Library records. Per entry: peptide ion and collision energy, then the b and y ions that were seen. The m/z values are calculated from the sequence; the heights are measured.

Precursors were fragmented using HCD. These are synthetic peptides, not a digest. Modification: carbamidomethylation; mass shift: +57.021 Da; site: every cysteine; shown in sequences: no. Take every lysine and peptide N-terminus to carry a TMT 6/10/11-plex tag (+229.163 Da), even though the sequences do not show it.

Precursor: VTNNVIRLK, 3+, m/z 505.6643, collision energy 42
[323.234,435](y3(2+)) [329.239,4639](b1) [376.276,7969](y1) [379.776,580](y4(2+)) [429.310,435](y5(2+))
[430.286,2029](b2) [486.332,435](y6(2+)) [489.360,6958](y2) [513.817,1884](b7(2+)) [543.353,1160](y7(2+))
[544.329,6377](b3) [570.359,290](b8(2+)) [593.877,3333](y8(2+)) [645.461,435](y3) [658.372,10000](b4)
[757.441,2898](b5) [870.525,724](b6) [971.656,145](y6) [1085.699,290](y7)

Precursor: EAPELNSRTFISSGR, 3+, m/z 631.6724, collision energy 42
[175.119,4900](y1) [232.140,900](y2) [319.172,1300](y3) [359.213,6499](b1) [406.204,4399](y4)
[430.250,10000](b2) [462.257,200](y8(2+)) [505.773,600](y9(2+)) [519.289,2400](y5) [527.303,800](b3)
[562.794,400](y10(2+)) [563.806,1100](b8(2+)) [614.330,800](b9(2+)) [619.336,2600](y11(2+)) [656.345,8198](b4)
[666.357,2900](y6) [683.857,200](y12(2+)) [687.864,1300](b10(2+)) [732.384,1400](y13(2+)) [744.406,500](b11(2+))
[767.405,3000](y7) [767.902,2300](y14(2+)) [769.429,1899](b5) [787.922,300](b12(2+)) [831.438,200](b13(2+))
[859.949,800](b14(2+)) [883.472,800](b6) [970.504,300](b7)

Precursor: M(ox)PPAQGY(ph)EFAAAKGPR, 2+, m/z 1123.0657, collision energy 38
[175.119,1200](y1) [272.172,800](y2) [329.193,2600](y3) [377.206,10000](b1) [474.258,400](b2)
[642.348,400](b4) [686.451,900](y4) [738.366,300](y11(2+)) [757.488,1400](y5) [828.525,1600](y6)
[837.914,1600](y13(2+)) [886.440,5200](y14(2+)) [899.562,1300](y7) [934.966,10000](y15(2+)) [1046.631,1801](y8)
[1175.673,900](y9) [1475.724,1200](y11) [1674.820,1500](y13) [1868.926,1500](y15)

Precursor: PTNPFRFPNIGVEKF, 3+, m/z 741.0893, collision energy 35
[428.271,2000](b2) [471.772,7998](b6(2+)) [523.344,6001](y2) [542.314,10000](b3) [650.854,3999](b9(2+))
[652.387,3999](y3) [735.906,2000](b11(2+)) [808.477,10000](y5) [840.477,3999](y12(2+)) [849.962,3999](b13(2+))
[897.499,2000](y13(2+)) [921.561,2000](y6) [948.022,2000](y14(2+)) [1132.656,3999](y8)

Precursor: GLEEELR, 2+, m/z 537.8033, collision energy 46
[175.119,10000](y1) [287.192,2900](b1) [288.203,7500](y2) [400.276,3501](b2) [417.246,1300](y3)
[529.318,6499](b3) [546.288,1300](y4) [658.361,6001](b4) [675.331,500](y5) [787.404,2100](b5)
[788.415,1000](y6)

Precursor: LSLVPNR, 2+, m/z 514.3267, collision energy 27
[175.119,6099](y1) [343.254,3999](b1) [386.215,1801](y3) [430.286,1200](b2) [485.283,1000](y4)
[543.370,2800](b3) [598.367,1200](y5) [642.439,10000](b4) [685.399,4099](y6) [853.534,2600](b6)

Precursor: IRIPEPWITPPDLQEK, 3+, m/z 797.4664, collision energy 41
[250.181,1200](b2(2+)) [253.163,200](y2(2+)) [306.723,300](b3(2+)) [317.192,200](y3(2+)) [343.254,2100](b1)
[355.250,600](b4(2+)) [373.734,100](y4(2+)) [376.276,8198](y1) [419.771,4399](b5(2+)) [468.297,10000](b6(2+))
[479.774,1801](y6(2+)) [499.355,2700](b2) [505.318,6899](y2) [528.300,5098](y7(2+)) [561.337,6001](b7(2+))
[612.439,900](b3) [617.879,1600](b8(2+)) [633.377,4900](y3) [668.403,500](b9(2+)) [709.492,200](b4)
[746.461,5000](y4) [838.535,3401](b5) [861.488,2600](y5) [935.588,600](b6) [958.541,4399](y6)
[1055.593,3101](y7) [1121.667,1899](b7) [1156.641,500](y8) [1234.751,400](b8) [1335.799,200](b9)

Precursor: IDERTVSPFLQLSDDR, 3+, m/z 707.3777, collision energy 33
[175.119,4399](y1) [290.146,10000](y2) [343.254,500](b1) [372.216,700](b4(2+)) [405.173,200](y3)
[422.740,300](b5(2+)) [458.281,6602](b2) [472.274,300](b6(2+)) [492.205,500](y4) [515.790,900](b7(2+))
[545.780,400](y9(2+)) [564.317,100](b8(2+)) [587.324,400](b3) [589.296,100](y10(2+)) [605.289,600](y5)
[637.851,1100](b9(2+)) [694.393,1400](b10(2+)) [733.348,600](y6) [758.422,2200](b11(2+)) [767.405,600](y13(2+))
[814.964,500](b12(2+)) [831.926,4900](y14(2+)) [846.432,400](y7) [858.480,400](b13(2+)) [889.439,200](y15(2+))
[915.994,4399](b14(2+)) [973.507,1500](b15(2+)) [993.500,200](y8) [1030.573,100](b7) [1090.553,600](y9)
[1177.585,300](y10)

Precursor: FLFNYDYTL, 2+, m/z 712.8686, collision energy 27
[132.102,400](y1) [233.150,5000](y2) [377.239,300](b1) [396.213,300](y3) [490.323,1600](b2)
[637.391,2000](b3) [751.434,3899](b4) [914.497,1899](b5) [1029.524,10000](b6) [1192.588,3999](b7)
[1293.635,300](b8)

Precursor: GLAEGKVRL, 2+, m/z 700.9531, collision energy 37
[132.102,100](y1) [287.192,6201](b1) [288.203,1200](y2) [387.271,1100](y3) [400.276,6299](b2)
[401.279,4199](y5(2+)) [465.800,200](y6(2+)) [471.313,3101](b3) [501.319,1100](y7(2+)) [507.821,1700](b6(2+))
[557.355,2100](b7(2+)) [557.861,1600](y8(2+)) [600.355,6299](b4) [635.406,10000](b8(2+)) [657.377,600](b5)
[744.529,400](y4) [801.551,6099](y5) [930.593,1700](y6) [1001.630,3101](y7) [1014.635,600](b6)
[1113.703,900](b7) [1114.715,2000](y8)

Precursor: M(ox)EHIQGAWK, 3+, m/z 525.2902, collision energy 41
[322.157,5898](b3(2+)) [376.276,10000](y1) [377.206,1100](b1) [378.699,400](b4(2+)) [442.729,400](b5(2+))
[471.239,900](b6(2+)) [506.248,4099](b2) [506.758,200](b7(2+)) [562.355,7402](y2) [633.392,2900](y3)
[643.307,5898](b3) [690.414,8901](y4) [756.391,700](b4) [818.472,3000](y5) [931.556,500](y6)